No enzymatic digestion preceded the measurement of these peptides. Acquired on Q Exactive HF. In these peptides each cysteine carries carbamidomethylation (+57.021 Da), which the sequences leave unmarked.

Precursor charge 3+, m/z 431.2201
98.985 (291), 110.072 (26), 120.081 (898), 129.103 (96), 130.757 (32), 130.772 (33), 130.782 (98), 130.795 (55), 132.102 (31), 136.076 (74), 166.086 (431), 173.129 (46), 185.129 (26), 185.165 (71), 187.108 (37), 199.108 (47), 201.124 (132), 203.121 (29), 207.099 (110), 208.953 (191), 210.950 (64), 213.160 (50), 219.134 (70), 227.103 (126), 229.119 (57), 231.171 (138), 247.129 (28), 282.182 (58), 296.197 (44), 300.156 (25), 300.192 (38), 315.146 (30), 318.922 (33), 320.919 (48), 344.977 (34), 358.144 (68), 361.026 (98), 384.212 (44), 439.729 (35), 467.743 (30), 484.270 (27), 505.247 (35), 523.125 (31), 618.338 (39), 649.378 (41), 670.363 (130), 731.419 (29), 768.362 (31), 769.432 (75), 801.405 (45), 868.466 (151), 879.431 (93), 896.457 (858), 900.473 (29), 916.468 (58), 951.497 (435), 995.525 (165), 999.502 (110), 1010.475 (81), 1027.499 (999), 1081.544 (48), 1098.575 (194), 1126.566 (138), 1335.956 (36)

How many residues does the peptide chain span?
Number of residues: 10.

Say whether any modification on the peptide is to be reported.
No modifications to list.

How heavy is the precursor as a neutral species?
The calculation (m/z − 1.00728) × 3 returns 1290.638 Da.

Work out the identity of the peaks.
166.086: y1
670.363: b5
384.212: b6^2
896.457: b7
1027.499: b8
1126.566: b9
120.081: b2-18^2
879.431: b7-17
439.729: b7-18^2
1010.475: b8-17
505.247: b8-18^2
868.466: a7
999.502: a8
1098.575: a9
199.108: int. PE-28
227.103: int. PE
358.144: int. PEM

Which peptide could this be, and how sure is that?
KQREQPEMVF
Confidence: 0.99